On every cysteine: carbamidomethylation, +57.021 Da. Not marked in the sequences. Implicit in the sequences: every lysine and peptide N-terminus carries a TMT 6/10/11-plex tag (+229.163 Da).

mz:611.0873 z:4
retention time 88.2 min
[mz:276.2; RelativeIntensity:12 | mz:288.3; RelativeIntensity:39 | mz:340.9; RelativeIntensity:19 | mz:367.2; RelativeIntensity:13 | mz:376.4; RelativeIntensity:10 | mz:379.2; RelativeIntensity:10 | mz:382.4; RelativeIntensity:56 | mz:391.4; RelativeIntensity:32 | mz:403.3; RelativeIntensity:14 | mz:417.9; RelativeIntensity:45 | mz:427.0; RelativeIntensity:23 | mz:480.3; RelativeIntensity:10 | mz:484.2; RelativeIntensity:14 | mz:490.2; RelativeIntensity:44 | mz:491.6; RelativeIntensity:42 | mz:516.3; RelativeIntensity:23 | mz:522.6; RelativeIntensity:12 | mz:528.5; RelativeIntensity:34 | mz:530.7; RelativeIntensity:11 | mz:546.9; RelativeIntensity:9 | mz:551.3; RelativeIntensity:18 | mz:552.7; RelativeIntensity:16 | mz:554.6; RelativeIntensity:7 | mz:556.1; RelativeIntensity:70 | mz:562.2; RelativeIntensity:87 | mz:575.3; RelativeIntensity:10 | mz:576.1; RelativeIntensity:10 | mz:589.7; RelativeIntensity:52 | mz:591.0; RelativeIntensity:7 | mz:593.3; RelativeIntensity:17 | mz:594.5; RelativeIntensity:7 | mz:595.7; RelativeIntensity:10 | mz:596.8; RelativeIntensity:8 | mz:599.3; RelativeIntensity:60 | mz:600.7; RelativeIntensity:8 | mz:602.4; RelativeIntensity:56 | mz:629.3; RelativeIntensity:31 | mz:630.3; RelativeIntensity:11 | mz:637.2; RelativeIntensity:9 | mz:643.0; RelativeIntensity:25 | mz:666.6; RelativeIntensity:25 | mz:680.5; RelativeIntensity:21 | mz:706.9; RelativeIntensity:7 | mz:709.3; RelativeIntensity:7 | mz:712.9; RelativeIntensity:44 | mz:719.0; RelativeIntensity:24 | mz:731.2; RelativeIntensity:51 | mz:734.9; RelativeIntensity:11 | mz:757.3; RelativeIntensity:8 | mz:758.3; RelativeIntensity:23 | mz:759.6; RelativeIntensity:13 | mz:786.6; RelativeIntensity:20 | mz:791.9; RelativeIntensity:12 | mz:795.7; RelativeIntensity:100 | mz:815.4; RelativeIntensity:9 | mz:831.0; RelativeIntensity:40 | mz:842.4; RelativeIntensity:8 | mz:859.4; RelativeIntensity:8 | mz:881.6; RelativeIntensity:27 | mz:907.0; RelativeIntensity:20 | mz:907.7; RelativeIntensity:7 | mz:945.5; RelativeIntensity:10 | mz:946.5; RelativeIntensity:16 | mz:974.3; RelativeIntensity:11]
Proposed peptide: HLAETAEEKDTELLDLR (99%)
Modified residues: only the fixed ones; Formula: C100[13C]8H179N25[15N]2O36; Precursor error: -0.6 ppm; Matched intensity: 60%; Cleavages seen: 15 of 16; Residues whose order the peaks leave open: L16-R17
Labelled peaks: 276.2 [b3(2+)]; 288.3 [y2]; 340.9 [b4(2+)]; 367.2 [b1]; 391.4 [b5(2+)]; 403.3 [y3]; 427.0 [b6(2+)]; 480.3 [b2]; 490.2 [b9(3+)]; 491.6 [b7(2+)]; 516.3 [y4]; 528.5 [b10(3+)]; 546.9 [b8-H2O(2+)]; 551.3 [b3]; 554.6 [y12(3+)]; 556.1 [b8(2+)]; 562.2 [b11(3+)]; 629.3 [y5]; 630.3 [y5 M+1]; 666.6 [y9(2+)]; 680.5 [b4]; 719.0 [b15(3+)]; 731.2 [y10(2+)]; 734.9 [b9(2+)]; 758.3 [y6]; 791.9 [b10(2+)]; 795.7 [y11(2+)]; 831.0 [y12(2+)]; 859.4 [y7]; 881.6 [y13(2+)]; 907.0 [b12(2+)]; 946.5 [y14(2+)]

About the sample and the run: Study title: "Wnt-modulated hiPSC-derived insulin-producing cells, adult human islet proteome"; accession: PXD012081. Biological source: Homo sapiens. Sample conditions: run type: fraction series; material: hiPSC-derived pancreatic endocrine cells and adult pancreatic islets (mixed in TMT pool); extract: basic pH reversed-phase peptide fraction. Digestion was done with trypsin. Instrument = Orbitrap Fusion; fragmentation = CID. Fragment m/z values are accurate only to about 0.5.